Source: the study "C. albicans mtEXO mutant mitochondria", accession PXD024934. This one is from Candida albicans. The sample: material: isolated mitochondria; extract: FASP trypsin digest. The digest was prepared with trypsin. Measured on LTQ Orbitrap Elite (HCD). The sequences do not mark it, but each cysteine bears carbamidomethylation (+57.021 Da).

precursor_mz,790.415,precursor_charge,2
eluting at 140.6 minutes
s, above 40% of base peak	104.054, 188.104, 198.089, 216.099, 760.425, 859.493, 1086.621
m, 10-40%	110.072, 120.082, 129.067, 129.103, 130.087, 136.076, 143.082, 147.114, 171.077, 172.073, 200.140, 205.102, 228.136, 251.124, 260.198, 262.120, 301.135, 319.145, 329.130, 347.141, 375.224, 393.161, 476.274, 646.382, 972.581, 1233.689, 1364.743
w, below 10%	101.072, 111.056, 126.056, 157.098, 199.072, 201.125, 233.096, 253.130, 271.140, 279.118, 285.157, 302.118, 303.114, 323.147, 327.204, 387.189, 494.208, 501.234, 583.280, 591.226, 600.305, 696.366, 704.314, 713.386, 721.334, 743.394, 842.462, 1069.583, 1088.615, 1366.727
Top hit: NTMFNIVNGLTDIK (very high, 99%)
Modifications: none; Chemical formula: C69H114N18O22S; Protein match: Uncharacterized protein (CAALFM_C104600CA, A0A1D8PDC7); Protein positions: 318-331; Species: Candida albicans; Observed mass: 1578.815 Da; Stretches of unproven order: N1-T2, G9-L10
Annotation: 147.11 y1+; 260.20 y2+; 375.22 y3+; 476.27 y4+; 646.38 y6+; 760.43 y7+; 859.49 y8+; 972.58 y9+; 1086.62 y10+; 1233.69 y11+; 1364.74 y12+; 216.10 b2+; 347.14 b3+; 494.21 b4+; 721.33 b6+; 129.10 y1-H2O+; 130.09 y1-NH3+; 743.39 y7-NH3+; 842.46 y8-NH3+; 198.09 b2-H2O+; 199.07 b2-NH3+; 329.13 b3-H2O+; 591.23 b5-NH3+; 704.31 b6-NH3+; 188.10 a2+; 319.15 a3+; 172.07 int(NG); 200.14 int(NI-CO); 205.10 int(TM-CO); 228.14 int(NI); 233.10 int(TM); 251.12 int(MF-CO); 262.12 int(FN); 271.14 int(VNG); 279.12 int(MF); 285.16 int(NGL); 327.20 int(NIV); 387.19 int(GLTD); 393.16 int(MFN); 104.05 imm. M; 120.08 imm. F